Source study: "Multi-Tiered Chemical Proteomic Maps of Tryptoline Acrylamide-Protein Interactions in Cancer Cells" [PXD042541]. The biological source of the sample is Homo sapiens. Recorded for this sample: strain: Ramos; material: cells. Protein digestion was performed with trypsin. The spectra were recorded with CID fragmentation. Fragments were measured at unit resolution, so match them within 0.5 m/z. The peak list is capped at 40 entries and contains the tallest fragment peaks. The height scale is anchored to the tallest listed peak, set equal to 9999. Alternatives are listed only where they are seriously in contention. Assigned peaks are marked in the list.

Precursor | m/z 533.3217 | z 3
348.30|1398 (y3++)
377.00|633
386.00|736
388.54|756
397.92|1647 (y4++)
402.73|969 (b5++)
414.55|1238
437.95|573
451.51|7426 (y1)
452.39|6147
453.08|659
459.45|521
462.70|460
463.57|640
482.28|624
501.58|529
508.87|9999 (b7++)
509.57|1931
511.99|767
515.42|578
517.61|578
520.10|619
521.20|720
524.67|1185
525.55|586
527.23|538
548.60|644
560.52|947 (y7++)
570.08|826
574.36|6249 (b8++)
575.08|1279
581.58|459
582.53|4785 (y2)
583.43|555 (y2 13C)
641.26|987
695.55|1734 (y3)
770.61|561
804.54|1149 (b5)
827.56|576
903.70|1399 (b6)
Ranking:
1) (+304.21)-SSEPVVIMK(+304.21)	99%
Formula: C59[13C]14H126N12[15N]4O20S
Precursor error: +1.7 ppm
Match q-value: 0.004
Protein: Proliferation marker protein Ki-67 (MKI67, P46013)
Organism: Homo sapiens
Measured neutral mass: 1596.943 Da
Residues whose order the peaks leave open: S1-S2, E3-V5